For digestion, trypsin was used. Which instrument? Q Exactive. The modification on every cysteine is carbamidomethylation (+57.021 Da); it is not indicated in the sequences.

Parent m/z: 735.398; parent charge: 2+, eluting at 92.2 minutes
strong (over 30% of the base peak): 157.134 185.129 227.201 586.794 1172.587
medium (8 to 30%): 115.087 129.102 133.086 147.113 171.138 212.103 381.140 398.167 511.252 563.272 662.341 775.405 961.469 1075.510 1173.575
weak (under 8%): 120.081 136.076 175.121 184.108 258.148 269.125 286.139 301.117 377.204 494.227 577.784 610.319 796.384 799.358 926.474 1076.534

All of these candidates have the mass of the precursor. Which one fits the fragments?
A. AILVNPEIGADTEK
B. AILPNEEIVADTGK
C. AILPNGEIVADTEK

Best fit: C

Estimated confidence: 99%
Peaks accounted for: y1-H2O at 129.102 | y1 at 147.113 | a2 at 157.134 | internal PN-CO at 184.108 | b2 at 185.129 | internal PN at 212.103 | y2-H2O at 258.148 | internal PNG at 269.125 | internal VAD at 286.139 | internal NGE at 301.117 | y3 at 377.204 | internal PNGE at 398.167 | internal PNGEI at 511.252 | y5 at 563.272 | y11-H2O^2+ at 577.784 | y11^2+ at 586.794 | internal PNGEIV at 610.319 | y6 at 662.341 | y7 at 775.405 | y9 at 961.469 | y10 at 1075.510 | y11 at 1172.587